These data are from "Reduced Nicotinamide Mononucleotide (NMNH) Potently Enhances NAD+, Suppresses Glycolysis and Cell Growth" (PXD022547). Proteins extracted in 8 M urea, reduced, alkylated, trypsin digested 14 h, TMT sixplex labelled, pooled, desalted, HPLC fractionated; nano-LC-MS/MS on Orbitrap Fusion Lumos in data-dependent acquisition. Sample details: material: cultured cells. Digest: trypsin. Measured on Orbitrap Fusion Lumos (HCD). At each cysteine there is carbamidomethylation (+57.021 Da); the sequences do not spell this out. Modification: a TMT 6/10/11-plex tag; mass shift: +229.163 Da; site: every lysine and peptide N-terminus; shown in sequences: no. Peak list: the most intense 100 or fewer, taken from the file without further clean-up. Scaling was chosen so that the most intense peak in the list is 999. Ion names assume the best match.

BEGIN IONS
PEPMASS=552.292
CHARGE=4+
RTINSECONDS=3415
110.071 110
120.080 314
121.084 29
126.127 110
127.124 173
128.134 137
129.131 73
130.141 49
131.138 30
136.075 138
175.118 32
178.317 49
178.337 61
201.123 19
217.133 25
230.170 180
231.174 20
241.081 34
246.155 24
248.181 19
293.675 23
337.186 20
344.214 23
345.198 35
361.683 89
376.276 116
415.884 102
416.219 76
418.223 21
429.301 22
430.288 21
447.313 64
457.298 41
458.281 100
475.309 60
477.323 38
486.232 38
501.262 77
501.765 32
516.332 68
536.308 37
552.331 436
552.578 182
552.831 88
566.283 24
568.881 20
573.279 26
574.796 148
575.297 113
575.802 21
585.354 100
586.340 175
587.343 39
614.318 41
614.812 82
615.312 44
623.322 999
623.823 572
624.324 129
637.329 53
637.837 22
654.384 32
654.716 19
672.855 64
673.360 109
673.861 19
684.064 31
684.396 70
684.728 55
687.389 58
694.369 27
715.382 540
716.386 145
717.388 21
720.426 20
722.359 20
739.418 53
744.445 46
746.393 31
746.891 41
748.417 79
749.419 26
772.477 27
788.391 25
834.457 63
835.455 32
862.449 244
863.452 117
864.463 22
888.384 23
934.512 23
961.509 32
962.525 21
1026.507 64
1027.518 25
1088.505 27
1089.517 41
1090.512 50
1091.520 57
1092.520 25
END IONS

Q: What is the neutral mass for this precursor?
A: Using (m/z − 1.00728) × 4, the mass is 2205.139 Da.

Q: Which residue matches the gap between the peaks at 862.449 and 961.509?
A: The separation is 99.060, consistent with valine (V) at residue mass 99.068.

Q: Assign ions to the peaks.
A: 376.276 (y1), 536.308 (y2), 673.360 (y3), 337.186 (y3(2+)), 788.391 (y4), 501.262 (y6(2+)), 574.796 (y7(2+)), 623.322 (y8(2+)), 415.884 (y8(3+)), 672.855 (y9(2+)), 746.393 (y10(2+)), 345.198 (b1), 458.281 (b2), 586.340 (b3), 715.382 (b4), 862.449 (b5), 961.509 (b6), 566.283 (y7-NH3(2+)), 614.318 (y8-H2O(2+)), 614.812 (y8-NH3(2+)), 430.288 (a2), 687.389 (a4), 834.457 (a5), 573.279 (internal PFGRD), 110.071 (H immonium), 120.080 (F immonium), 230.170 (cleaved tag), 126.127 (reporter), 127.124 (reporter), 128.134 (reporter), 129.131 (reporter), 130.141 (reporter), 131.138 (reporter), 121.084 (F immonium iso1), 231.174 (cleaved tag iso1), 416.219 (y8(3+) iso1), 501.765 (y6(2+) iso1), 575.297 (y7(2+) iso1), 575.802 (y7(2+) iso2), 587.343 (b3 iso1), 615.312 (y8-NH3(2+) iso1), 623.823 (y8(2+) iso1), 624.324 (y8(2+) iso2), 716.386 (b4 iso1), 717.388 (b4 iso2), 746.891 (y10(2+) iso1), 835.455 (a5 iso1), 863.452 (b5 iso1), 864.463 (b5 iso2)

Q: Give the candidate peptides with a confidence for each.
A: {"DLQEFVPFGRDHCK": "99%"}

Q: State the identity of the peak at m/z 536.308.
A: The annotation at m/z 536.308 is y2, which stands for the last 2 residues (CK), charge 1+.

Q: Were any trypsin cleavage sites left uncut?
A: The missed-cleavage count is 1, with no cut after R10.

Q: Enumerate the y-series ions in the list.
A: y1, y2, y3, y4, y6, y7, y8, y9 and y10.

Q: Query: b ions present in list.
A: b1, b2, b3, b4, b5 and b6.